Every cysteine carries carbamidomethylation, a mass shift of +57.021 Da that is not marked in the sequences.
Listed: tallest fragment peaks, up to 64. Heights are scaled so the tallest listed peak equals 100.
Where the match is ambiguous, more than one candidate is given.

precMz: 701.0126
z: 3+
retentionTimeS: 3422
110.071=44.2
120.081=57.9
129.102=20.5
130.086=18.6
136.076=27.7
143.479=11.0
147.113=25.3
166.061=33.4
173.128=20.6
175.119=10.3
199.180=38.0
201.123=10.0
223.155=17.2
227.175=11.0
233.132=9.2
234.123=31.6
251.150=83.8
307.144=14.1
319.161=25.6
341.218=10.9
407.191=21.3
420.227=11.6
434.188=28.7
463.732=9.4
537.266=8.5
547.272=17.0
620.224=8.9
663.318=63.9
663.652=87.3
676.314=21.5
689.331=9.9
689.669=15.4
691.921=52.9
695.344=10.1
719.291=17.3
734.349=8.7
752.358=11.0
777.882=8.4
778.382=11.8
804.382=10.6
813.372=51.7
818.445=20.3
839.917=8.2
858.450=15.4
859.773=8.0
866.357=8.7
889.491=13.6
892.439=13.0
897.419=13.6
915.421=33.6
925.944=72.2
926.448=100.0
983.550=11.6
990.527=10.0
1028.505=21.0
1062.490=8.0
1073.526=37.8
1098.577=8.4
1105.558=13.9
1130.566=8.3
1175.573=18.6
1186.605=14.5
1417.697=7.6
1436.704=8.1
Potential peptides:
#1 IHGDLESYIFLHELDGDK	high
Modified residues: none
Chemical formula: C95H141N23O31
Backbone bonds with an ion: 14 of 17
Source protein: Condensin complex subunit capg-1 (capg-1, G5EFJ4)
Location: 992-1009
Protein's organism: Caenorhabditis elegans
Observed mass: 2100.016 Da
Residues whose order the peaks leave open: G3-D4, L5-E6, G16-D17
Identified fragments:
* 926.448 = y16^2 iso1
* 663.652 = y17^3 iso1
* 251.150 = b2
* 925.944 = y16^2
* 663.318 = y17^3
* 120.081 = imm F
* 813.372 = y7
* 110.071 = imm H
* 1073.526 = y9
* 915.421 = b8
* 434.188 = y4
* 136.076 = imm Y
* 319.161 = y3
* 147.113 = y1
* 676.314 = y6
* 407.191 = y7^2
* 1028.505 = b9
* 129.102 = y1-H2O
* 130.086 = y1-NH3
* 1175.573 = b10
* 223.155 = a2
* 547.272 = y5
* 1186.605 = y10
* 778.382 = b13^2 iso1
* 752.358 = b7
* 463.732 = y8^2
* 734.349 = b7-H2O
* 537.266 = y9^2
* 777.882 = b13^2
* 839.917 = y14^2
* 1436.704 = y12

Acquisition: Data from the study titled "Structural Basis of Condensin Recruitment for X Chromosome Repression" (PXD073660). Organism(s): Caenorhabditis elegans. Sample details: treatment: BS3 cross-linking; dose: 0.5 mM BS3; extract: in-gel trypsin digest of cross-linked bands. The protein sample was treated with trypsin for digestion. Mass spectrometer used: Orbitrap Ascend.